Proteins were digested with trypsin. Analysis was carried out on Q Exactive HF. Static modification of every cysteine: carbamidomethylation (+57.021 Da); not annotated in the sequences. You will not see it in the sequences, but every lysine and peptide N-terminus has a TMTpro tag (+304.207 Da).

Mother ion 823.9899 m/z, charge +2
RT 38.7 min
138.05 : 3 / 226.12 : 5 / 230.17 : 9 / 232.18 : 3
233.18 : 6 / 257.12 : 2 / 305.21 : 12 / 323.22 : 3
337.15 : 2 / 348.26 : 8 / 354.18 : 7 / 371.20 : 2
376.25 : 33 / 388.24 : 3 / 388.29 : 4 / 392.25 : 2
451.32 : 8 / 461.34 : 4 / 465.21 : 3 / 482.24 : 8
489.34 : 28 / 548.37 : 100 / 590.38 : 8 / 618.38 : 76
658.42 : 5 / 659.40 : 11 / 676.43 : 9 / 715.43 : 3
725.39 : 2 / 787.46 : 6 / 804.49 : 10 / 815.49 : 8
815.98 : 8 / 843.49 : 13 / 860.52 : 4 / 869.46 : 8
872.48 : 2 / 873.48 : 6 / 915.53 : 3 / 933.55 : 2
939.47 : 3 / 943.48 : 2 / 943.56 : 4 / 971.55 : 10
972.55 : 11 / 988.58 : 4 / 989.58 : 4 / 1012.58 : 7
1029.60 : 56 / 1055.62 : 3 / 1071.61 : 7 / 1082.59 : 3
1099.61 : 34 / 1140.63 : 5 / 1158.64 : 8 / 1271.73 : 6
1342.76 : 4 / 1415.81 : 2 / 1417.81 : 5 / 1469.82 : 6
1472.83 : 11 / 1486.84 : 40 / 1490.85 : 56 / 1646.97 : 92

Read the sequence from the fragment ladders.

The 2+ precursor at m/z 823.9899 corresponds to a neutral mass of 1645.965 Da.

y series, C-terminal end first, starting from the mass of water plus a proton (19.018):
y1 451.32: +432.30 = K(+304.21)
y2 548.37: +97.05 = P
y3 676.43: +128.06 = Q
y4 804.49: +128.06 = Q
y6 1029.60: +225.11 = a gap that fits P + Q (order open)
y7 1158.64: +129.04 = E
y8 1271.73: +113.09 = L/I
Subtracting the last y ion from MH+: 375.24 = A with the terminal +304.21

b ladder from the N-terminus, baseline proton = 1.007:
b1 376.25: +375.24 = A with the terminal +304.21
b2 489.34: +113.09 = L/I
b3 618.38: +129.04 = E
b4 715.43: +97.05 = P
b5 843.49: +128.06 = Q
b6 971.55: +128.06 = Q
b7 1099.61: +128.06 = Q
Gap between the last b ion and the whole peptide (MH+, less water): 529.35 = a gap that fits K(+304.21) + P (order open)

The matched peptide reads AIEPQQQPK and has a calculated mass of 1645.965 Da. Note that the steps do not separate L from I.

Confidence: firm
Annotated peaks:
internal PQ: 226.12
internal QQ: 257.12
intact tag: 305.21
a1: 348.26
internal PQQ: 354.18
b1: 376.25
y1: 451.32
a2: 461.34
internal PQQQ: 482.24
b2: 489.34
y2: 548.37
a3: 590.38
b3: 618.38
y3-H2O: 658.42
y3-NH3: 659.40
y3: 676.43
b4: 715.43
y4-NH3: 787.46
y4: 804.49
a5: 815.49
b5: 843.49
y5-NH3: 915.53
a6: 943.56
b6: 971.55
b6 M+1: 972.55
y6-NH3: 1012.58
y6: 1029.60
a7: 1071.61
b7-NH3: 1082.59
b7: 1099.61
y7-H2O: 1140.63
y7: 1158.64
y8: 1271.73
precursor: 1646.97